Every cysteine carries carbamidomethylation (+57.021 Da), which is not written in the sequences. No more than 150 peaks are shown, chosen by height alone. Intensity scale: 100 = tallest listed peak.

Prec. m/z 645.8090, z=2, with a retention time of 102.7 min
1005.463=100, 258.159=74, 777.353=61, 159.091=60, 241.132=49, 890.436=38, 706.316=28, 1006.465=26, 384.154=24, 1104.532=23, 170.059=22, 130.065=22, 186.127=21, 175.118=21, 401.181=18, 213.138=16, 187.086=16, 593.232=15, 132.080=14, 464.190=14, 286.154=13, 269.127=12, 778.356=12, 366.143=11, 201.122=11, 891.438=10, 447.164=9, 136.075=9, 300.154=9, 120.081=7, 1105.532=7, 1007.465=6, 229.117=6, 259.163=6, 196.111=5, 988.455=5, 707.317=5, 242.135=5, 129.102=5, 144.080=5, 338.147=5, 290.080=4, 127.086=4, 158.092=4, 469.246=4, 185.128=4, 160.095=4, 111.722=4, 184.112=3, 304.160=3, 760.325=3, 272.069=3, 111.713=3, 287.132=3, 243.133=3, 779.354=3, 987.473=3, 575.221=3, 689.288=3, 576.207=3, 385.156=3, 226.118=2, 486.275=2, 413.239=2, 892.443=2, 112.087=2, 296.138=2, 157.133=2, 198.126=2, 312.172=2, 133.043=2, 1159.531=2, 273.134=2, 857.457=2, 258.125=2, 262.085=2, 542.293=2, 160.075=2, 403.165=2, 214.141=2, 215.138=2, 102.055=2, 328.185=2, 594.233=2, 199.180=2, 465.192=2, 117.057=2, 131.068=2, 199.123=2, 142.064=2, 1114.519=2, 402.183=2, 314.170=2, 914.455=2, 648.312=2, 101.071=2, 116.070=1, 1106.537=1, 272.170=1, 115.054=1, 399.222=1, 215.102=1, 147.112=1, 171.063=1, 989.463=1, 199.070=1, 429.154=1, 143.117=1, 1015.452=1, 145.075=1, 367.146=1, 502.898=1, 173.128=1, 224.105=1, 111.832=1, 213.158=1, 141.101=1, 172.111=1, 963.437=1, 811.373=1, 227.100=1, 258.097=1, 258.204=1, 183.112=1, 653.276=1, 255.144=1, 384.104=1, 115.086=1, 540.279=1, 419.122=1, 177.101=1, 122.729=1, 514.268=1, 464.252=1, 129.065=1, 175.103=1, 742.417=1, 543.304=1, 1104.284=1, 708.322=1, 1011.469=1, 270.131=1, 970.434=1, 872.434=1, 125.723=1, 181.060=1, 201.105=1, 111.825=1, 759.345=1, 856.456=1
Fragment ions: 175.118 = y1 +R, 304.160 = y2 +E, 464.190 = y3 +C, 593.232 = y4 +E, 706.316 = y5 +L, 777.353 = y6 +A, 890.436 = y7 +I, 1005.463 = y8 +D, 1104.532 = y9 +V, 286.154 = b2 +WV, 401.181 = b3 +D, 514.268 = b4 +I, 158.092 = y1-NH3, 287.132 = y2-NH3, 447.164 = y3-NH3, 575.221 = y4-H2O, 576.207 = y4-NH3, 689.288 = y5-NH3, 759.345 = y6-H2O, 760.325 = y6-NH3, 872.434 = y7-H2O, 258.159 = a2, 157.133 = internal-IA-CO, 185.128 = internal-IA, 201.122 = internal-DI-CO, 215.102 = internal-VD, 215.138 = internal-LE-CO, 229.117 = internal-DI, 243.133 = internal-LE, 262.085 = internal-EC-CO, 272.069 = internal-EC-H2O, 290.080 = internal-EC, 300.154 = internal-DIA, 314.170 = internal-ALE, 328.185 = internal-VDI, 399.222 = internal-VDIA, 403.165 = internal-LEC, 413.239 = internal-DIAL, 419.122 = internal-ECE, 102.055 = immonium E, 112.087 = immonium R-NH3, 133.043 = immonium C(cam), 159.091 = immonium W, 160.095 = immonium W M+1, 259.163 = a2 M+1, 402.183 = b3 M+1, 465.192 = y3 M+1, 594.233 = y4 M+1, 707.317 = y5 M+1, 708.322 = y5 M+2, 778.356 = y6 M+1, 779.354 = y6 M+2, 891.438 = y7 M+1, 892.443 = y7 M+2, 1006.465 = y8 M+1, 1007.465 = y8 M+2, 1105.532 = y9 M+1, 1106.537 = y9 M+2
Proposed peptides:
* WVDIALECER [0.99]
Modifications: only the fixed ones
Molecular formula: C56H87N15O18S
Error: -3.1 ppm
Precursor neutral mass: 1289.603 Da

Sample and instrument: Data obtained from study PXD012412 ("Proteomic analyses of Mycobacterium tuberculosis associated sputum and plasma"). Species listed for the study: Mycobacterium tuberculosis and Homo sapiens. Sample conditions: extract: FASP tryptic digest. Protein digestion was performed with trypsin. The peptide ions were fragmented by HCD; the mass spectrometer was Q Exactive.